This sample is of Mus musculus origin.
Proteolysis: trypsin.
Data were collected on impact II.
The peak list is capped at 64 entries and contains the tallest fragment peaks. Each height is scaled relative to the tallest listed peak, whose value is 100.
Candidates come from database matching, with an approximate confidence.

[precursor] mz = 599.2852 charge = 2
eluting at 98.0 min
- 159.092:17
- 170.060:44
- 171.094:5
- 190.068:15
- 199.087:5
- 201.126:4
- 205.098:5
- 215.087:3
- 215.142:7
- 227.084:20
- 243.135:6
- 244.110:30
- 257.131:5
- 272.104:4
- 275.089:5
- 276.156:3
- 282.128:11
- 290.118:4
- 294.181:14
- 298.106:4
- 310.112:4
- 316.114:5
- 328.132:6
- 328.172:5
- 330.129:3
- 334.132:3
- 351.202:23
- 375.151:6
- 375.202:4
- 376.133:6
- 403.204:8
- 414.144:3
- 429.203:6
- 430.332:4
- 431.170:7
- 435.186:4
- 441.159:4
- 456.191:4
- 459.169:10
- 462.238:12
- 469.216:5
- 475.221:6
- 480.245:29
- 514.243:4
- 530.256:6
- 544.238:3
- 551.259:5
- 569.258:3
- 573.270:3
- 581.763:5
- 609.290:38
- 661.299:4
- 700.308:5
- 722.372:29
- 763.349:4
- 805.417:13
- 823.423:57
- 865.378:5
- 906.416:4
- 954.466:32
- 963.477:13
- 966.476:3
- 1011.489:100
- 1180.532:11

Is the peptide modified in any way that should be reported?
None to report.

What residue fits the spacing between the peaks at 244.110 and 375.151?
The distance between the peaks is 131.041, which fits the residue mass of methionine (M), 131.040.

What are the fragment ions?
159.092 W immonium, 205.098 internal-GF, 215.142 internal-TL, 243.135 internal-LE, 244.110 b2, 290.118 internal-GMT, 294.181 y2, 298.106 internal-EEG-H2O, 316.114 internal-EEG, 351.202 y3, 375.151 b3, 403.204 y7-H2O(2+), 429.203 internal-LEEG, 462.238 y4-H2O, 469.216 y8-NH3(2+), 475.221 internal-MTLE, 480.245 y4, 609.290 y5, 700.308 b6-H2O, 722.372 y6, 805.417 y7-H2O, 823.423 y7, 954.466 y8, 1011.489 y9

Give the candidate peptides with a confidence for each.
- WGMTLEEGFK - 99%

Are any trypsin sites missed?
None.

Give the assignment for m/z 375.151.
What appears at m/z 375.151 is b3, namely the first 3 residues (WGM), charge 1+.